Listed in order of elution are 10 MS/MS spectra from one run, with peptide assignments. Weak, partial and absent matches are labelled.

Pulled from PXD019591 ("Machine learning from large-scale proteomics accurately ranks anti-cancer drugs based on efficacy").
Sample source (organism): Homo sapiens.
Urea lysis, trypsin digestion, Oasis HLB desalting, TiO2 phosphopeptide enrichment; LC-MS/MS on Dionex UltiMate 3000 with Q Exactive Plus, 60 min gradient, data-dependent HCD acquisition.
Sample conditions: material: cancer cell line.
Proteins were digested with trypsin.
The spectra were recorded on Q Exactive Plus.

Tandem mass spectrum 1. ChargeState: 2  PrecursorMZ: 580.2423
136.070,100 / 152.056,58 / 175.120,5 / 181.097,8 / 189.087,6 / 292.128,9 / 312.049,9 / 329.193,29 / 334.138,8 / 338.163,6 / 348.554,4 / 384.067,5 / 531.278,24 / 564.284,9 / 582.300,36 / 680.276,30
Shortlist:
* TSYQPSS(ph)PGR - leaning
* TSYQPS(ph)SPGR - doubtful
Interpreted peaks for the first candidate: y1 at 175.120; b2 at 189.087; y3 at 329.193; b3-H2O at 334.138; y6-H3PO4 at 582.300; y6 at 680.276

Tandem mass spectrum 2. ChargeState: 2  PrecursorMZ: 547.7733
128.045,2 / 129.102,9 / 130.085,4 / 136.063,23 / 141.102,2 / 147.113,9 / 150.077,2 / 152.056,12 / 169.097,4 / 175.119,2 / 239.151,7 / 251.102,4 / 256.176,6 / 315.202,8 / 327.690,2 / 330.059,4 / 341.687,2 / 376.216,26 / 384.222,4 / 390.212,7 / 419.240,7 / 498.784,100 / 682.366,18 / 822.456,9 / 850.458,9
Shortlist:
* VRYPPS(ph)PAK - confident
Mods: phosphorylation on S6 | Chemical formula: C47H76N13O15P | Mass error: -0.1 ppm | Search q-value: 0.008 | Residues whose order the peaks leave open: V1-R2, P4-S6, P7-A8
Interpreted peaks: y1-H2O at 129.102; y1-NH3 at 130.085; int. PA-CO at 141.102; y1 at 147.113; int. PA at 169.097; b2-NH3 at 239.151; b2 at 256.176; y3 at 315.202; b6-H3PO4++ at 341.687; y4-H3PO4 at 384.222; b7-H3PO4++ at 390.212; b3 at 419.240; prec-H3PO4++ at 498.784; b6-H3PO4 at 682.366; b8-H3PO4 at 850.458

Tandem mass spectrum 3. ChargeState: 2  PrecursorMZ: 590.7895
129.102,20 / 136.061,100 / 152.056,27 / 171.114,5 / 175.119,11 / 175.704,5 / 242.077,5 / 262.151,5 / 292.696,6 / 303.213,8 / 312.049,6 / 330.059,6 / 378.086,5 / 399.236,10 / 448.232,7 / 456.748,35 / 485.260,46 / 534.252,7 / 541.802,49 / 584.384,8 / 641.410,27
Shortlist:
* LGDS(ph)SGPALKR - tentative
* LGDSS(ph)GPALKR - tentative
Interpreted peaks for the first candidate: b2 at 171.114; y1 at 175.119; y5++ at 292.696; y2 at 303.213; y8-H3PO4++ at 399.236; y8++ at 448.232; y9-H3PO4++ at 456.748; y10-H3PO4++ at 485.260; y10++ at 534.252; prec-H3PO4++ at 541.802; y5 at 584.384; y6 at 641.410

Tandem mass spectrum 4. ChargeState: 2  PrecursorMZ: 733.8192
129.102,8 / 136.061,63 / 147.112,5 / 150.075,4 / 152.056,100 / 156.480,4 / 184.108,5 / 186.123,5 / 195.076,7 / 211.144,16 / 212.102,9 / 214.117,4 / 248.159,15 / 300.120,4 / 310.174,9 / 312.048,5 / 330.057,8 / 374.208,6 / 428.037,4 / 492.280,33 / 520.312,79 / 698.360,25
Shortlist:
* NPSDSAVHS(ph)PFTK - fairly confident
Mods: phosphorylation on S9 | Chemical formula: C60H92N17O24P | Mass error: -0.0 ppm | Residues whose order the peaks leave open: N1-P2, S3-S9, P10-F11
Interpreted peaks: y1-H2O at 129.102; y1 at 147.112; a2 at 184.108; b2-NH3 at 195.076; b2 at 212.102; y2 at 248.159; int. PSD at 300.120; y4 at 492.280; y6-H3PO4 at 698.360

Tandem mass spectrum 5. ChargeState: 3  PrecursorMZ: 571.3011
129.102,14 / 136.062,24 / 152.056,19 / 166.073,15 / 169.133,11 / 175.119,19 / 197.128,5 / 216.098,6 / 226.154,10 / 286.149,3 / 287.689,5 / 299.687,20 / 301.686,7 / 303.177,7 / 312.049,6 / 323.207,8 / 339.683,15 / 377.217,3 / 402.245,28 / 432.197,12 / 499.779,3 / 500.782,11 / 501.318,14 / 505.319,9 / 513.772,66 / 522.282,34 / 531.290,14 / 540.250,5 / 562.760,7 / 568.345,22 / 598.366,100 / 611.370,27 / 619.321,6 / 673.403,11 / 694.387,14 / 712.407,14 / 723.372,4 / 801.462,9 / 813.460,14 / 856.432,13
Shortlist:
* KPPLS(ph)PAQTNPVVQR - confident
Mods: phosphorylation on S5 | Chemical formula: C72H123N22O24P | Mass error: -0.2 ppm | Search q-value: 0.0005 | Residues whose order the peaks leave open: K1-P2, L4-Q8
Interpreted peaks: int. PV-CO at 169.133; y1 at 175.119; int. PV at 197.128; int. TN at 216.098; b2 at 226.154; y2-NH3 at 286.149; y5++ at 299.687; b6-H3PO4++ at 301.686; y2 at 303.177; b3 at 323.207; y3 at 402.245; y4 at 501.318; y5 at 598.366; b7-H3PO4 at 673.403; y6 at 712.407; b8-H3PO4 at 801.462; y7 at 813.460

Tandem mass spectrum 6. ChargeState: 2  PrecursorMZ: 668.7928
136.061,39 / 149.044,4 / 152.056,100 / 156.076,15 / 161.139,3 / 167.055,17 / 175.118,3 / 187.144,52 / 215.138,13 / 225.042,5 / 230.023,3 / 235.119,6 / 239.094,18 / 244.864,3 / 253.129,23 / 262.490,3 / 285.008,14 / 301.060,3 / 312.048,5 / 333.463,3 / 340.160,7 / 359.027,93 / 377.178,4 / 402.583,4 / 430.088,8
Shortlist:
* TLSAS(ph)TQDLSPH - doubtful
* TLS(ph)ASTQDLSPH - doubtful
* TLSAST(ph)QDLSPH - doubtful
* TLSASTQDLS(ph)PH - doubtful
Interpreted peaks for the first candidate: y1 at 156.076; a2 at 187.144; b2 at 215.138; y2-H2O at 235.119; y2 at 253.129; y3 at 340.160

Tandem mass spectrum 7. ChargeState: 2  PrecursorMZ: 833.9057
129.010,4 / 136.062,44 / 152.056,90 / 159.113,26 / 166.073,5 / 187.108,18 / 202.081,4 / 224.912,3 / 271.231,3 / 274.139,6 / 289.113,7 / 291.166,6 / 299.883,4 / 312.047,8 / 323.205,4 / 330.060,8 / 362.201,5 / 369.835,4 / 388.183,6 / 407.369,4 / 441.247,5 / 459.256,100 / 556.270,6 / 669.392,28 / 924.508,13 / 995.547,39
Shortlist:
* SVSSNVASVS(ph)PIPAGSK - leaning
* SVSSNVAS(ph)VSPIPAGSK - doubtful
Interpreted peaks for the first candidate: a2 at 159.113; b2 at 187.108; int. SN at 202.081; b3 at 274.139; int. SSN at 289.113; y3 at 291.166; y4 at 362.201; int. VSSN at 388.183; y5-H2O at 441.247; y5 at 459.256; b6-H2O at 556.270; y7 at 669.392; y10-H3PO4 at 924.508; y11-H3PO4 at 995.547

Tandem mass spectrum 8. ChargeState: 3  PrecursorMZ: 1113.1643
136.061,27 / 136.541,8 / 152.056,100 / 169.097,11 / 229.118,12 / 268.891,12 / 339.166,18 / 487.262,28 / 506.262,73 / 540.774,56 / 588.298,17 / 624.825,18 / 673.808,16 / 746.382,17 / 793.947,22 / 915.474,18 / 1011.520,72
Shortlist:
* VESGDPSLHPPPS(ph)PGTPSATPAS(ph)PPASATPSQR - doubtful
* VESGDPSLHPPPSPGT(ph)PSATPAS(ph)PPASATPSQR - doubtful
* VESGDPSLHPPPSPGTPSAT(ph)PAS(ph)PPASATPSQR - doubtful
* VESGDPS(ph)LHPPPSPGTPSATPAS(ph)PPASATPSQR - doubtful
Interpreted peaks for the first candidate: int. PA at 169.097; b2 at 229.118; y4 at 487.262; y10++ at 506.262; y11-H3PO4++ at 540.774; y13-H3PO4++ at 624.825; y13++ at 673.808; y7 at 746.382; y10 at 1011.520

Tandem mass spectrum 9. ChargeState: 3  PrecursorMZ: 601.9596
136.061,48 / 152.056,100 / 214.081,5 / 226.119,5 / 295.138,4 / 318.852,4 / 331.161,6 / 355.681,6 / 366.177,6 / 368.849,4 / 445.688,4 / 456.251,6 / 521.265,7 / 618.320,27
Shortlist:
* SSGVVPQS(ph)APPVPTASSR - tentative
Interpreted peaks: b3-H2O at 214.081; b4 at 331.161; y9++ at 456.251; y5 at 521.265; y6 at 618.320

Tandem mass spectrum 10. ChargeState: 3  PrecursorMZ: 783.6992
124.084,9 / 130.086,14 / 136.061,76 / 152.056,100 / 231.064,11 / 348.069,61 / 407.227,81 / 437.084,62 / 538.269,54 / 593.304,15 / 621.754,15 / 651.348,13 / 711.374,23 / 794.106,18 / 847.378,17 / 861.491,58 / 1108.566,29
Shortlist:
* S(ph)KSTAALSGEAASC(cam)SPIIMPYK - doubtful
* SKS(ph)TAALSGEAASC(cam)SPIIMPYK - doubtful
* SKSTAALS(ph)GEAASC(cam)SPIIMPYK - doubtful
* SKSTAALSGEAASC(cam)S(ph)PIIMPYK - doubtful
Interpreted peaks for the first candidate: y1-NH3 at 130.086; y3 at 407.227; y4 at 538.269; y5 at 651.348; y7 at 861.491; y9 at 1108.566